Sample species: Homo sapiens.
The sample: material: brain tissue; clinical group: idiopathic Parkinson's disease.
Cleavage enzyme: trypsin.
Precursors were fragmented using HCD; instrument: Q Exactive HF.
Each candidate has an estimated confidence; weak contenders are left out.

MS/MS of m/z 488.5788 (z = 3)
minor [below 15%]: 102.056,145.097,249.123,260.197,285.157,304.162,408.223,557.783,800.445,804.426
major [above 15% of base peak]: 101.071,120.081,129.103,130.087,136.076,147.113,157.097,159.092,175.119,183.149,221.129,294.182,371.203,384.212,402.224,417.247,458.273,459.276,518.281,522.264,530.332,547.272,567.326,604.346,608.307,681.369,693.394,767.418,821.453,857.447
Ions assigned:
120.081: immonium F
129.103: y(1)-H2O+
130.087: y(1)-NH3+
147.113: y(1)+
159.092: immonium W
221.129: a(2)+
249.123: b(2)+
522.264: y(8)++
557.783: y(9)++
608.307: y(10)++
857.447: y(7)+
Ranking:
1) TFTAWCNSHLRK | 90%
PTMs: none; Molecular formula: C65H98N20O17S; Precursor mass error: +0.4 ppm; Cleavages seen: 5 of 11